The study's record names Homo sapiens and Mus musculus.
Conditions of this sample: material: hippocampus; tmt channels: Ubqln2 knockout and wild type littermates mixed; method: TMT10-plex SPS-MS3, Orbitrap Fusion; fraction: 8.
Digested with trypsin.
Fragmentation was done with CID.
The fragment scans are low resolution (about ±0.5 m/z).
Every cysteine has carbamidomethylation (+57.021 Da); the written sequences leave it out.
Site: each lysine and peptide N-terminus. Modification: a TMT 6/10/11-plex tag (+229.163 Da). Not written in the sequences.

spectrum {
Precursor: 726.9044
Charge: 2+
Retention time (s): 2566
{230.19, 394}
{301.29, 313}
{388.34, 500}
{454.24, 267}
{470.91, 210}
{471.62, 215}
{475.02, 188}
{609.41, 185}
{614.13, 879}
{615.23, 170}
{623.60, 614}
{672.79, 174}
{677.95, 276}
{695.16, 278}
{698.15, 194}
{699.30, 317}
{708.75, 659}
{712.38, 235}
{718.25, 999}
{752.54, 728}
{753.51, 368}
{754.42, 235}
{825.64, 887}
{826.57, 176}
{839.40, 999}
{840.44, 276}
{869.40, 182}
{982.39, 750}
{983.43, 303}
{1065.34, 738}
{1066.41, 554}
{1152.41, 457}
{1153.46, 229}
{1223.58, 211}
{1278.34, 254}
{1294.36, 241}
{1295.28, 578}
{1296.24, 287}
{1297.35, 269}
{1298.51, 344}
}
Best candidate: ASPEPSALPAQR
Estimated confidence: very strong, 99%
Elemental formula: C60[13C]4H106N17[15N]O20 | Theoretical neutral mass: 1451.7935 Da | Matched intensity: 44% | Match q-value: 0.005 | Source protein: Membrane-associated phosphatidylinositol transfer protein 1 (Pitpnm1, O35954) | Measured neutral mass: 1451.794 Da | Residues the ladder does not order: P3-E4, P5-A7, P9-Q11
Assigned peaks:
- 301.29: b1+
- 388.34: b2+
- 454.24: y4-NH3+
- 470.91: y4+
- 614.13: b4+
- 615.23: b4+ isotope
- 839.40: y8+
- 840.44: y8+ isotope
- 869.40: b7+
- 982.39: b8+
- 983.43: b8+ isotope
- 1065.34: y10+
- 1066.41: y10+ isotope
- 1152.41: y11+
- 1153.46: y11+ isotope
- 1278.34: b11+